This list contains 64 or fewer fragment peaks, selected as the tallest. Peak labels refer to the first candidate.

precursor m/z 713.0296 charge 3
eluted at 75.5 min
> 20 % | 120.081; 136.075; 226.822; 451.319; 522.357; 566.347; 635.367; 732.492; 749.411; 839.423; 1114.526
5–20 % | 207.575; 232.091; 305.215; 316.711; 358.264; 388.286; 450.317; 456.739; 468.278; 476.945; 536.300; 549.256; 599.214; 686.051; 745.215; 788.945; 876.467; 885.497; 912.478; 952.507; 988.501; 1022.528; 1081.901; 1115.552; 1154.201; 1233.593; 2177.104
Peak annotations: {"120.081": "immonium F", "136.075": "immonium Y", "305.215": "tag ion", "451.319": "y1", "536.300": "b3", "566.347": "y2", "635.367": "b4", "749.411": "b5", "912.478": "b6", "1114.526": "b8"}
Proposed peptide: (+304.21)-SSGVNYSDFYFDK(+304.21)
Assignment confidence: secure, 99%
Mods: a TMTpro tag on the N-terminus and a TMTpro tag on K13
Mass error: +0.4 ppm
Intensity explained: 45%
Protein: histidine kinase (torS, Q6MQG9)
Protein positions: 171-183
Protein's organism: Bdellovibrio bacteriovorus
Residues the ladder does not order: S1-G3, S7-D8, F9-F11

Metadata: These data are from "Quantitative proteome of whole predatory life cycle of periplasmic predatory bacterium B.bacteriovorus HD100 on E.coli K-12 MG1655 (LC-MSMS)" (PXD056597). Material from Bdellovibrio bacteriovorus HD100 was analysed. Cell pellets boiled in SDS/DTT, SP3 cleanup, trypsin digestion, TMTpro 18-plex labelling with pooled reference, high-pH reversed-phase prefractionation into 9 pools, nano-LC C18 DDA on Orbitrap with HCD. Sample conditions: strain: HD100 and K-12 MG1655; material: cell pellet; genotype: wild type; medium: Ca/HEPES buffer. The enzyme used for digestion was trypsin. What were the spectra measured on? Orbitrap Fusion Lumos.